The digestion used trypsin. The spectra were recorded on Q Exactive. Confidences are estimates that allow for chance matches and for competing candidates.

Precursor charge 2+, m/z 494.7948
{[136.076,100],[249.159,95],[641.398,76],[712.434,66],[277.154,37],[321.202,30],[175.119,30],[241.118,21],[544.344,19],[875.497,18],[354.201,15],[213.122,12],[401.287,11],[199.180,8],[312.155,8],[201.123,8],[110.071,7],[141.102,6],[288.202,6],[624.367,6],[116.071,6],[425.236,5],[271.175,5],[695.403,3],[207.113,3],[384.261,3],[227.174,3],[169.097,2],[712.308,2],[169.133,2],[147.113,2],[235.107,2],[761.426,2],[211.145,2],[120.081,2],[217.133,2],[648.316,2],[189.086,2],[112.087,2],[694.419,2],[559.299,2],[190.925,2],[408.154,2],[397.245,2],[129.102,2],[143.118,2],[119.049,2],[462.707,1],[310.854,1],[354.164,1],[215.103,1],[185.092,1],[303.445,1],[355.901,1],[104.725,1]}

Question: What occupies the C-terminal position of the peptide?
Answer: Arginine (R)

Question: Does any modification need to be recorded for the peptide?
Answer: Yes. The peptide carries the following: methylation on E5.

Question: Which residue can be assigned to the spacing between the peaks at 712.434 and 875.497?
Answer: The spacing of 163.063 matches tyrosine (Y), whose residue mass is 163.063.

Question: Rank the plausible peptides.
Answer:
1. LYAPE(me)ILR | 90%

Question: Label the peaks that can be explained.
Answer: Imm-R-NH3 = 112.087, Imm-Y = 136.076, internal AP-CO = 141.102, internal AP = 169.097, y1 = 175.119, internal IL-CO = 199.180, internal YA-CO = 207.113, internal PE(me)-CO = 213.122, internal IL = 227.174, internal YA = 235.107, internal PE(me) = 241.118, a2 = 249.159, y2-NH3 = 271.175, b2 = 277.154, y2 = 288.202, internal APE(me) = 312.155, y5++ = 321.202, internal PE(me)I = 354.201, y3-NH3 = 384.261, y3 = 401.287, internal APE(me)I = 425.236, y4 = 544.344, y5-NH3 = 624.367, y5 = 641.398, y6-H2O = 694.419, y6-NH3 = 695.403, y6 = 712.434, y7 = 875.497